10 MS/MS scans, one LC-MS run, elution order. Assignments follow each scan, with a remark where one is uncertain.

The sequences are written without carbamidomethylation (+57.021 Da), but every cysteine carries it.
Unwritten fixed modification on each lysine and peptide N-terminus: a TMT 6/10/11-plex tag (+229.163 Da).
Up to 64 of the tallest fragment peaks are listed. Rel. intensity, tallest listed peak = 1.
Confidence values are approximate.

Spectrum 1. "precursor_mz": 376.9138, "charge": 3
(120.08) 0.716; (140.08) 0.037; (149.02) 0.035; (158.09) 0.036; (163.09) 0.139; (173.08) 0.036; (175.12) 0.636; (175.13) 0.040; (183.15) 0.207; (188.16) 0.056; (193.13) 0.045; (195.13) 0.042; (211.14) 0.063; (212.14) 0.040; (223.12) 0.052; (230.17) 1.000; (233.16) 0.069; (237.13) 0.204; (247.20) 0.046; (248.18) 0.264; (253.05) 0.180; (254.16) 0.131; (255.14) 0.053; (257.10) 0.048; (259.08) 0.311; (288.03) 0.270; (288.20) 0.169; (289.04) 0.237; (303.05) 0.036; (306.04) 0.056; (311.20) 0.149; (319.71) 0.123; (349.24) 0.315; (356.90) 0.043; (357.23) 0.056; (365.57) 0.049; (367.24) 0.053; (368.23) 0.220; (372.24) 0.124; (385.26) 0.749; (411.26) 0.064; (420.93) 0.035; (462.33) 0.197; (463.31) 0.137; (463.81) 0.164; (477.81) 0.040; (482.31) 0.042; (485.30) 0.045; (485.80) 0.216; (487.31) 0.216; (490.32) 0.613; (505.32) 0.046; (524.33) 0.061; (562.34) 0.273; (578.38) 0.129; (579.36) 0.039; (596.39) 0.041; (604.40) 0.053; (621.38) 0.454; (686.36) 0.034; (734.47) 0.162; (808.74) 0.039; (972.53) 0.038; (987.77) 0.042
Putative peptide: FLPRPIR as its M+1 isotope (probable)
Modified residues: only the fixed ones; Measured neutral mass: 1127.720 Da (M+1 peak)
Peak annotations: 120.08 -> F immonium, 158.09 -> y1-17, 175.12 -> y1, 183.15 -> int LP-28, 193.13 -> y3(2+), 211.14 -> int LP, 230.17 -> cleaved tag, 254.16 -> int PR, 288.20 -> y2, 311.20 -> y5-17(2+), 319.71 -> y5(2+), 349.24 -> a1, 367.24 -> y3-18, 368.23 -> y3-17, 372.24 -> b4(2+), 385.26 -> y3, 462.33 -> a2, 490.32 -> b2, 524.33 -> y4-17, 621.38 -> y5-17, 734.47 -> y6-17

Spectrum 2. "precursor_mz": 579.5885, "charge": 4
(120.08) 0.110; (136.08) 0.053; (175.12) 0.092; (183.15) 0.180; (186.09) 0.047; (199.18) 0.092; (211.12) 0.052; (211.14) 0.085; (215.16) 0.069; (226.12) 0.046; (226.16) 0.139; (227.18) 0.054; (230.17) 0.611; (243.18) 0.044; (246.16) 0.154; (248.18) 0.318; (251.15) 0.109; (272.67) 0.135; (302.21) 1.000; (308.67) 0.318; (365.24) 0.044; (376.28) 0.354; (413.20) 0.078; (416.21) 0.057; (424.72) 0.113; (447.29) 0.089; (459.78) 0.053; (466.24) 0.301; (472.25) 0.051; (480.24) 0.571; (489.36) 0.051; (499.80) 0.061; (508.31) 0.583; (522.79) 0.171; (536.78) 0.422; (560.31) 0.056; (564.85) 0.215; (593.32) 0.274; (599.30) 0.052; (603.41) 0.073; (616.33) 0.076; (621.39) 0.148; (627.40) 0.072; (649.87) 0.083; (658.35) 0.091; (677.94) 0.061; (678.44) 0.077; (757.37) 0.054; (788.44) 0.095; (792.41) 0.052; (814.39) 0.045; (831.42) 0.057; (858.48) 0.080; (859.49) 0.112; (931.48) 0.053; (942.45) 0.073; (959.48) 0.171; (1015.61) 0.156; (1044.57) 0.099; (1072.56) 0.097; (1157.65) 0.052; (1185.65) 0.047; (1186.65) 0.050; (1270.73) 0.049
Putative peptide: RDDGTGQLLLPLSDARK as its M+2 isotope (secure)
Modified residues: only the fixed ones; Measured neutral mass: 2314.325 Da (M+2 peak)
Peak annotations: 183.15 -> int LP-28, 186.09 -> int GQ, 199.18 -> int LL-28, 211.14 -> int LP, 227.18 -> int LL, 230.17 -> cleaved tag, 251.15 -> b2(2+), 302.21 -> y3(2+), 308.67 -> b3(2+), 376.28 -> y1, 413.20 -> int PLSD, 416.21 -> b6(2+), 459.78 -> y6(2+), 480.24 -> b7(2+), 499.80 -> y7-17(2+), 508.31 -> y7(2+), 536.78 -> b8(2+), 564.85 -> y8(2+), 593.32 -> b9(2+), 599.30 -> b3-17, 603.41 -> y3, 616.33 -> b3, 621.39 -> y9(2+), 649.87 -> b10(2+), 677.94 -> y10(2+), 678.44 -> y10(2+)+i, 757.37 -> b5-17, 788.44 -> y5-17, 814.39 -> b6-17, 831.42 -> b6, 931.48 -> a7, 942.45 -> b7-17, 959.48 -> b7, 1015.61 -> y7, 1044.57 -> a8, 1072.56 -> b8, 1157.65 -> a9, 1185.65 -> b9, 1186.65 -> b9+i

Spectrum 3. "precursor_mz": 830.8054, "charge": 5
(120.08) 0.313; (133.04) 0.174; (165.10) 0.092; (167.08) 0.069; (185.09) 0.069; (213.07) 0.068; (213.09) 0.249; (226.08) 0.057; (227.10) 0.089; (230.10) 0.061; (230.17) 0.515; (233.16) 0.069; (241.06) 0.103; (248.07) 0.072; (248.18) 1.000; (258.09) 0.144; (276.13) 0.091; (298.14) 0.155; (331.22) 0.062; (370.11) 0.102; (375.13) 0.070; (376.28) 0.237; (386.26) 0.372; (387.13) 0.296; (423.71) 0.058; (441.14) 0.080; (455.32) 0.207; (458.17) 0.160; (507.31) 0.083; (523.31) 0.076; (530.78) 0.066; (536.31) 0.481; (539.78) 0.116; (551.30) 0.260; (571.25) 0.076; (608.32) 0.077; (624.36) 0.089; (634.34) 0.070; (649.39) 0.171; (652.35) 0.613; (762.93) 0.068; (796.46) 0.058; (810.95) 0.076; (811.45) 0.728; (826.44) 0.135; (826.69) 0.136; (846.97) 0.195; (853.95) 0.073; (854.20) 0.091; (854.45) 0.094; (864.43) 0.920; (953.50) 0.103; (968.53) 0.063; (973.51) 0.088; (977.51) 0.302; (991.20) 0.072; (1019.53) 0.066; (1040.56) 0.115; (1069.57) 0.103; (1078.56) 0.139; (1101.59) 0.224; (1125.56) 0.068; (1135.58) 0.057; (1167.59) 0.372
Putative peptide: TGYTPDITGTSCVDLNECN(deam)QAPKPCNFICK as its M+1 isotope (uncertain); else TGYTPDITGTSCVDLN(deam)ECNQAPKPCNFICK as its M+1 isotope (outside chance); else TGYTPDITGTSCVDLNECNQ(deam)APKPCNFICK as its M+1 isotope (outside chance); else TGYTPDITGTSCVDLNECNQAPKPCNFICK as its M+2 isotope (outside chance)
Measured neutral mass: 4148.991 Da (M+1 peak)
Peak annotations, assuming the first: 120.08 -> F immonium, 133.04 -> C(cam) immonium, 185.09 -> int PD-28, 213.09 -> int PD, 230.10 -> int PC-28, 230.17 -> cleaved tag, 248.07 -> int SC, 258.09 -> int PC, 331.22 -> b1, 375.13 -> int CVD, 376.28 -> y1, 455.32 -> int PK, 523.31 -> a3, 536.31 -> y2, 551.30 -> b3, 624.36 -> a4, 634.34 -> b4-18, 649.39 -> y3, 652.35 -> b4, 762.93 -> y8(2+), 796.46 -> y4, 811.45 -> y9(2+), 826.44 -> int PKPCN, 846.97 -> y10(2+), 864.43 -> b6, 973.51 -> int PKPCNF, 977.51 -> b7, 1078.56 -> b8, 1135.58 -> b9, 1167.59 -> y7

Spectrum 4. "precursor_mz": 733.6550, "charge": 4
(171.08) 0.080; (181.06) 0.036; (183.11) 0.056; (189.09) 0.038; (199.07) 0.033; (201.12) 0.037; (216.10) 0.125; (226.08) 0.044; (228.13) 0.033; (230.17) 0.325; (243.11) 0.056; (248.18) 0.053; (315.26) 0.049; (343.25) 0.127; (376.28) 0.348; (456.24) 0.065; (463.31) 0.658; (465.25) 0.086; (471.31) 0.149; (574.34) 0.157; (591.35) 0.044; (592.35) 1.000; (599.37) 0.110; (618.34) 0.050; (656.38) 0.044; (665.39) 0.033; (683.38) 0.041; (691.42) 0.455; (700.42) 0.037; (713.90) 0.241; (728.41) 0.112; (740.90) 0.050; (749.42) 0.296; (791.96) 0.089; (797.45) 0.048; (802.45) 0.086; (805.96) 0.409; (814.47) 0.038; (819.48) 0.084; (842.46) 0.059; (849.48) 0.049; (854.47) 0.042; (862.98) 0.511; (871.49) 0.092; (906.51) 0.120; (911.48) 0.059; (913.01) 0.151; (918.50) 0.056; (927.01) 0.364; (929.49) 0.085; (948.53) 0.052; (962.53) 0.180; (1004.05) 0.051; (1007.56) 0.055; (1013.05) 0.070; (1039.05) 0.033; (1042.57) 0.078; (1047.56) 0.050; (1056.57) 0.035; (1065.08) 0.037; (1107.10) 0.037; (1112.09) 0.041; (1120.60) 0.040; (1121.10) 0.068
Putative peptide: LQQENSILRDALNQATSQVESK as its M+1 isotope (secure)
Modified residues: only the fixed ones; Measured neutral mass: 2930.591 Da (M+1 peak)
Peak annotations: 171.08 -> int TS-18, 183.11 -> int SI-18, 189.09 -> int TS, 201.12 -> int SI, 216.10 -> int SQ, 228.13 -> int LN, 230.17 -> cleaved tag, 243.11 -> int NQ, 315.26 -> a1, 343.25 -> b1, 376.28 -> y1, 463.31 -> y2, 471.31 -> b2, 574.34 -> y3-18, 592.35 -> y3, 599.37 -> b3, 656.38 -> b9(2+), 691.42 -> y4, 700.42 -> a4, 713.90 -> b10(2+), 728.41 -> b4, 740.90 -> b11-17(2+), 749.42 -> b11(2+), 797.45 -> b12-17(2+), 802.45 -> y5-17, 805.96 -> b12(2+), 819.48 -> y5, 842.46 -> b5, 854.47 -> b13-17(2+), 862.98 -> b13(2+), 906.51 -> y6, 911.48 -> b6-18, 918.50 -> b14-17(2+), 927.01 -> b14(2+), 929.49 -> b6, 962.53 -> b15(2+), 1004.05 -> b16-18(2+), 1007.56 -> y7, 1013.05 -> b16(2+), 1042.57 -> b7, 1047.56 -> b17-18(2+), 1056.57 -> b17(2+), 1112.09 -> b18-17(2+), 1120.60 -> b18(2+), 1121.10 -> b18(2+)+i

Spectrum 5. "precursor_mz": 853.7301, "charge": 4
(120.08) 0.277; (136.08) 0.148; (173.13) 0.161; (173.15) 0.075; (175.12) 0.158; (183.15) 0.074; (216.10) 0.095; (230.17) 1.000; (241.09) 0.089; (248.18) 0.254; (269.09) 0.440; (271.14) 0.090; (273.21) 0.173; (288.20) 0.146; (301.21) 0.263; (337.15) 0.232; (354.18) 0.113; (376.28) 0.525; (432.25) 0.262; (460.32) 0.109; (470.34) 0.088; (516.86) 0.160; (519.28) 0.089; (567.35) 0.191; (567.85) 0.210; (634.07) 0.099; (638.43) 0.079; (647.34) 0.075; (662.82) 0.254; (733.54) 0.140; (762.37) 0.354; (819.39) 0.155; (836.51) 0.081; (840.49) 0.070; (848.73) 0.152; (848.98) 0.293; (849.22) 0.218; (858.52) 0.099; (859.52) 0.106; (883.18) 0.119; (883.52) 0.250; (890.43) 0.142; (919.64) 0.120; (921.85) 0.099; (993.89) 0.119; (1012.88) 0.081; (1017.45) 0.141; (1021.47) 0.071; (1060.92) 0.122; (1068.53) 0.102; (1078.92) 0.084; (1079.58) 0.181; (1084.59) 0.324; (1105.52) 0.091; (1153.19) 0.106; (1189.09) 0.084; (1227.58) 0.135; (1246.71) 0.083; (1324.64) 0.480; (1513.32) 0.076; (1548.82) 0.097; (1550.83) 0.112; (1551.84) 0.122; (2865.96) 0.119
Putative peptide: AMSQDGASQFQEVIRQELELSVKK as its M+3 isotope (probable)
Modified residues: only the fixed ones; Measured neutral mass: 3410.891 Da (M+3 peak)
Peak annotations: 120.08 -> F immonium, 216.10 -> int GAS, 230.17 -> cleaved tag, 273.21 -> a1, 301.21 -> b1, 376.28 -> y1, 432.25 -> b2, 460.32 -> y4(2+), 516.86 -> y5(2+), 519.28 -> b3, 634.07 -> y12(3+), 647.34 -> b4, 733.54 -> y2, 762.37 -> b5, 819.39 -> b6, 840.49 -> y17(3+), 848.73 -> precursor-17(4+), 848.98 -> precursor-17(4+)+i, 849.22 -> precursor-17(4+)+2i, 883.18 -> y19(3+), 883.52 -> y19(3+)+i, 890.43 -> b7, 919.64 -> y4, 1105.52 -> b9, 1189.09 -> b19(2+)

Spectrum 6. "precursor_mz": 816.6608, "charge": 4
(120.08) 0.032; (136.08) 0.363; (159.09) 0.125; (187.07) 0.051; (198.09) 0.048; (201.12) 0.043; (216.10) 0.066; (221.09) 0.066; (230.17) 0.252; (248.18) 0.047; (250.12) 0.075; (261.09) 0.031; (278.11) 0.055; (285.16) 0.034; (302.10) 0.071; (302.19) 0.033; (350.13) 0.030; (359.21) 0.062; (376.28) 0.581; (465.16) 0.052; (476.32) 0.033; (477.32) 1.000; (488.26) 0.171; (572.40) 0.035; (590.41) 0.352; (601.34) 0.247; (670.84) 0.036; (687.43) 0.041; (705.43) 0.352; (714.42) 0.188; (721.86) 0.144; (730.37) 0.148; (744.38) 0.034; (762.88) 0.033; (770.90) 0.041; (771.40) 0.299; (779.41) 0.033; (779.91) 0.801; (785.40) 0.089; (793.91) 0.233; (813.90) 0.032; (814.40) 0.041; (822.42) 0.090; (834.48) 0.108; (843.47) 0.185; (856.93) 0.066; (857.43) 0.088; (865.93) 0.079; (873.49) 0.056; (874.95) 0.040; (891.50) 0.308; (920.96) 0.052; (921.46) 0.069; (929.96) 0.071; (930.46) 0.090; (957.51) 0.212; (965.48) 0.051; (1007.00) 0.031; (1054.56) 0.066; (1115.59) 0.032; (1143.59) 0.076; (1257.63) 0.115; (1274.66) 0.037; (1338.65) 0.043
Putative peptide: EEILENWNM(ox)FVGSQATNYGEDLTK as its M+1 isotope (favoured); else EEILENWNM(ox)FVGSQATN(deam)YGEDLTK (outside chance)
Measured neutral mass: 3262.614 Da (M+1 peak)
Peak annotations, assuming the first: 120.08 -> F immonium, 136.08 -> Y immonium, 159.09 -> W immonium, 187.07 -> int GE, 198.09 -> int SQ-18, 216.10 -> int SQ, 221.09 -> int YG, 230.17 -> cleaved tag, 250.12 -> int NY-28, 278.11 -> int NY, 302.10 -> int GED, 350.13 -> int YGE, 359.21 -> b1, 376.28 -> y1, 465.16 -> int YGED, 477.32 -> y2, 488.26 -> b2, 572.40 -> y3-18, 590.41 -> y3, 601.34 -> b3, 687.43 -> y4-18, 705.43 -> y4, 714.42 -> b4, 834.48 -> y5, 843.47 -> b5, 873.49 -> y6-18, 891.50 -> y6, 921.46 -> y15-17(2+), 957.51 -> b6, 1054.56 -> y7, 1115.59 -> a7, 1143.59 -> b7, 1257.63 -> b8

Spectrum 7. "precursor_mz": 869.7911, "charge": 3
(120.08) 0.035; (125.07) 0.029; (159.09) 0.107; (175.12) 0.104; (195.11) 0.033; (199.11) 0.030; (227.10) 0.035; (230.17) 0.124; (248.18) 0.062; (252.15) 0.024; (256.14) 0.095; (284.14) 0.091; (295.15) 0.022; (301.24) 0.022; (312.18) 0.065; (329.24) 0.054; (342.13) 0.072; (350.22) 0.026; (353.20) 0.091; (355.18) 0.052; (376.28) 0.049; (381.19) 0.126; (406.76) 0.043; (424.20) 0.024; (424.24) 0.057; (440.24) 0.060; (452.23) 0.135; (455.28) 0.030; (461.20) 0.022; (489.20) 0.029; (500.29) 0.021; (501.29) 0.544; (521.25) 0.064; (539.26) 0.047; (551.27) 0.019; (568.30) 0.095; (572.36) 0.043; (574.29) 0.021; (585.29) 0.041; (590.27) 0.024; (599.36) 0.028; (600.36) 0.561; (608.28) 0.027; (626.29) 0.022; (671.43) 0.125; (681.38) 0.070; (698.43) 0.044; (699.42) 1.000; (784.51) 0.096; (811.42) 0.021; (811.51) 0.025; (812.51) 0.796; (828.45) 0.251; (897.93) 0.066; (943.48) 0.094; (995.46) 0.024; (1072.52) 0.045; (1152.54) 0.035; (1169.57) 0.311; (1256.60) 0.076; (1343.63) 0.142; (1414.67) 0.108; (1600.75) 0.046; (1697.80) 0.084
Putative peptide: VGDVVLPPWASSPEDFIQQHR as its M+1 isotope (secure)
Modified residues: only the fixed ones; Measured neutral mass: 2606.351 Da (M+1 peak)
Peak annotations: 120.08 -> F immonium, 159.09 -> W immonium, 175.12 -> y1, 195.11 -> int PP, 199.11 -> int PE-28, 227.10 -> int PE, 230.17 -> cleaved tag, 256.14 -> int PW-28, 284.14 -> int PW, 295.15 -> y2-17, 301.24 -> a1, 312.18 -> y2, 329.24 -> b1, 342.13 -> int PED, 355.18 -> int PWA, 381.19 -> int PPW, 440.24 -> y3, 452.23 -> int PPWA, 489.20 -> int PEDF, 501.29 -> b3, 539.26 -> int PPWAS, 551.27 -> y4-17, 568.30 -> y4, 572.36 -> a4, 585.29 -> y9(2+), 600.36 -> b4, 626.29 -> int PPWASS, 671.43 -> a5, 681.38 -> y5, 699.42 -> b5, 784.51 -> a6, 811.42 -> y6-17, 812.51 -> b6, 828.45 -> y6, 897.93 -> y15(2+), 943.48 -> y7, 1072.52 -> y8, 1152.54 -> y9-17, 1169.57 -> y9, 1256.60 -> y10, 1343.63 -> y11, 1414.67 -> y12, 1600.75 -> y13, 1697.80 -> y14

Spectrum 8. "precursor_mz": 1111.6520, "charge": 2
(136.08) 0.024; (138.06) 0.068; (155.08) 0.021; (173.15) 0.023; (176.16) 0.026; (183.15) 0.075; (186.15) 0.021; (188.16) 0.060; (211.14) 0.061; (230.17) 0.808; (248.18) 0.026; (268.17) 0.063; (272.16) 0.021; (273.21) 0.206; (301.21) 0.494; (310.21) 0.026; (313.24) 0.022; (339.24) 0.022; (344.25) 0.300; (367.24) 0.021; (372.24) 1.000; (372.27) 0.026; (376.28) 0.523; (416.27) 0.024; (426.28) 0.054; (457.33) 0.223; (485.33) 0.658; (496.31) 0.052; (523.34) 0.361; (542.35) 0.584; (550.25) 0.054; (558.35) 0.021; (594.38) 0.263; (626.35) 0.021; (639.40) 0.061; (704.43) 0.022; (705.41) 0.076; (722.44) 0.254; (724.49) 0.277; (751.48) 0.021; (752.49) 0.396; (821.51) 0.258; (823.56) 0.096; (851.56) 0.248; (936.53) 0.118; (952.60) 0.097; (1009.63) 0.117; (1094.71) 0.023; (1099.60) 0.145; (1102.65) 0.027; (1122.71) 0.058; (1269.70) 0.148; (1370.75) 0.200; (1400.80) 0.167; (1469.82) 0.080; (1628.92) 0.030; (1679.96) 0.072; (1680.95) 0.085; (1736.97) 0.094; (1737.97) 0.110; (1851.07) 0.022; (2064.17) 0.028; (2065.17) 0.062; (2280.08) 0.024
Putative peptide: AALGPLVTGLYDVQAFK as its M+1 isotope (secure)
Modified residues: only the fixed ones; Measured neutral mass: 2221.289 Da (M+1 peak)
Peak annotations: 136.08 -> Y immonium, 155.08 -> int GP, 183.15 -> int PL-28, 211.14 -> int PL, 230.17 -> cleaved tag, 268.17 -> int LGP, 272.16 -> int TGL, 273.21 -> a1, 301.21 -> b1, 310.21 -> int PLV, 344.25 -> a2, 367.24 -> int GPLV, 372.24 -> b2, 376.28 -> y1, 457.33 -> a3, 485.33 -> b3, 523.34 -> y2, 542.35 -> b4, 594.38 -> y3, 626.35 -> y9-18(2+), 639.40 -> b5, 704.43 -> y4-18, 705.41 -> y4-17, 722.44 -> y4, 724.49 -> a6, 752.49 -> b6, 821.51 -> y5, 823.56 -> a7, 851.56 -> b7, 936.53 -> y6, 952.60 -> b8, 1009.63 -> b9, 1094.71 -> a10, 1099.60 -> y7, 1102.65 -> precursor-17(2+), 1122.71 -> b10, 1269.70 -> y9, 1370.75 -> y10, 1400.80 -> b12, 1469.82 -> y11, 1679.96 -> y13, 1680.95 -> b15-18, 1736.97 -> y14, 1737.97 -> y14+i

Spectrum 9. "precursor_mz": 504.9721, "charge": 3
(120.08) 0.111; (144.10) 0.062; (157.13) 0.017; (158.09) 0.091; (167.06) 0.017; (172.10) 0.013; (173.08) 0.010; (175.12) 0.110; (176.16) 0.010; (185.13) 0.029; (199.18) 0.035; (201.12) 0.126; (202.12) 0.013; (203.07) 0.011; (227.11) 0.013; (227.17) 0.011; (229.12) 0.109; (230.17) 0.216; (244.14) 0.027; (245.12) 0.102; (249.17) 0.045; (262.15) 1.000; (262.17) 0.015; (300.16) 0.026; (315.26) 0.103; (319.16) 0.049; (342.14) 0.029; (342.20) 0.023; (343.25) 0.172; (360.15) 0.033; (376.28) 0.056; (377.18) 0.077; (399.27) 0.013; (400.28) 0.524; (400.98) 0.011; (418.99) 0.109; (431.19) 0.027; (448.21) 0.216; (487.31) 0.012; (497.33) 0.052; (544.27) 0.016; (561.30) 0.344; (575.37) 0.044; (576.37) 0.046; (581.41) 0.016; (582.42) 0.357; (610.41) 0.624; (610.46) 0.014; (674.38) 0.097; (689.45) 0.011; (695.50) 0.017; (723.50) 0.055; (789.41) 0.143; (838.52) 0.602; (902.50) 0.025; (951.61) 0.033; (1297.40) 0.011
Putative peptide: LGPLLDILADSR as its M+1 isotope (secure)
Modified residues: only the fixed ones; Measured neutral mass: 1511.894 Da (M+1 peak)
Peak annotations: 157.13 -> int LA-28, 158.09 -> y1-17, 175.12 -> y1, 185.13 -> int LA, 199.18 -> int LL-28, 201.12 -> int LD-28, 203.07 -> int DS, 227.17 -> int LL, 229.12 -> int LD, 230.17 -> cleaved tag, 244.14 -> y2-18, 245.12 -> y2-17, 262.15 -> y2, 300.16 -> int LAD, 315.26 -> a1, 342.20 -> int LLD, 343.25 -> b1, 360.15 -> y3-17, 377.18 -> y3, 400.28 -> b2, 431.19 -> y4-17, 448.21 -> y4, 497.33 -> b3, 544.27 -> y5-17, 561.30 -> y5, 582.42 -> a4, 610.41 -> b4, 674.38 -> y6, 695.50 -> a5, 723.50 -> b5, 789.41 -> y7, 838.52 -> b6, 902.50 -> y8, 951.61 -> b7

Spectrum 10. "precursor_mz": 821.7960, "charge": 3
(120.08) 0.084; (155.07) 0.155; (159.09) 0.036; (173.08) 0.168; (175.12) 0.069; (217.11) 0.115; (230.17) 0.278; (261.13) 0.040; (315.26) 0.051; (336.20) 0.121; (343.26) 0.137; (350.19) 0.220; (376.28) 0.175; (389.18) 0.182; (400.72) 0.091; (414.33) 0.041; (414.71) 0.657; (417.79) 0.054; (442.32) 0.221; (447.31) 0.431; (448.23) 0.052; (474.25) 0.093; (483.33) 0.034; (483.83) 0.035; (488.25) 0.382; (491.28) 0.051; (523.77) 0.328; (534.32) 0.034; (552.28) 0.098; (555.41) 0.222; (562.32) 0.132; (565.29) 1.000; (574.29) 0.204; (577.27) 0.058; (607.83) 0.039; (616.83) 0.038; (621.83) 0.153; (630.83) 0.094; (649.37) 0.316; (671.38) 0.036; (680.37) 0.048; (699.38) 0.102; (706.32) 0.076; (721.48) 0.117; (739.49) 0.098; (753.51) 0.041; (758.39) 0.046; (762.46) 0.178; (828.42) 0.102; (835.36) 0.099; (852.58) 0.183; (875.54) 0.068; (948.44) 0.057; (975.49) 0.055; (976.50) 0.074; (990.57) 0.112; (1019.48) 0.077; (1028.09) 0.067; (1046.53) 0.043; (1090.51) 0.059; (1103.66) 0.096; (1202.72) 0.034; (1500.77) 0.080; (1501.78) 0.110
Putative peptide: FNAHEFATLVIDILSDAK as its M+1 isotope (secure)
Modified residues: only the fixed ones; Measured neutral mass: 2462.366 Da (M+1 peak)
Peak annotations: 120.08 -> F immonium, 230.17 -> cleaved tag, 350.19 -> b4(2+), 376.28 -> y1, 414.71 -> b5(2+), 447.31 -> y2, 474.25 -> b2-17, 488.25 -> b6(2+), 491.28 -> b2, 523.77 -> b7(2+), 534.32 -> a3, 562.32 -> b3, 565.29 -> b8-18(2+), 574.29 -> b8(2+), 621.83 -> b9-18(2+), 630.83 -> b9(2+), 649.37 -> y4, 671.38 -> a4, 680.37 -> b10(2+), 699.38 -> b4, 762.46 -> y5, 828.42 -> b5, 875.54 -> y6, 975.49 -> b6, 976.50 -> b6+i, 990.57 -> y7, 1046.53 -> b7, 1103.66 -> y8, 1202.72 -> y9

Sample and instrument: Organism: Homo sapiens. The digesting enzyme was trypsin. The measurements used Q Exactive as the mass spectrometer and HCD for fragmentation.